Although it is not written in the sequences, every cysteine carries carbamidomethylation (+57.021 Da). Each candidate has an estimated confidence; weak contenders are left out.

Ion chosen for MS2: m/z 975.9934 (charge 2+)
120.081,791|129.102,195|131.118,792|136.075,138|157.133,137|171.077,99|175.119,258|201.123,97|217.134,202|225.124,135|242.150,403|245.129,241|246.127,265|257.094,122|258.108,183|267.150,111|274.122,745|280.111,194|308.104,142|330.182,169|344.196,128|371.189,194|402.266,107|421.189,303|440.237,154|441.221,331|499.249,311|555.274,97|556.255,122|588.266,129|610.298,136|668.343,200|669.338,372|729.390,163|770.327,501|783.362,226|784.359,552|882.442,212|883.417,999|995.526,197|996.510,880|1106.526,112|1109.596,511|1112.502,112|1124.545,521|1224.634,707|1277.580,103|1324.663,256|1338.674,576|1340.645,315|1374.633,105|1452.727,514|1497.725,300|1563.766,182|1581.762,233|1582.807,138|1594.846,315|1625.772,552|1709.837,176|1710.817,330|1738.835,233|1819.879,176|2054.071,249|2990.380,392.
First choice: LQQELDDLLVDLDHQ[Deamidated]R
Confidence: 0.95
Other possibilities: nothing close
Elemental formula: C83H135N23O31 | Theoretical neutral mass: 1949.9694 Da | Error: +1.4 ppm | Backbone bonds with an ion: 12 of 15 | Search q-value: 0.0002 | Measured neutral mass: 1949.972 Da
What each peak is:
175.119	y1
441.221	y3
556.255	y4
669.338	y5
784.359	y6
883.417	y7
996.510	y8
1109.596	y9
1224.634	y10
1452.727	y12
1581.762	y13
1709.837	y14
242.150	b2
499.249	b4
1563.766	y13-H2O
1819.879	y15-H2O
225.124	b2-NH3

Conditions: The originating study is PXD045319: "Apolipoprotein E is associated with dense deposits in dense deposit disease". Source organism: Homo sapiens. Sample details: material: laser-microdissected glomeruli (FFPE kidney biopsy). Protease used: trypsin.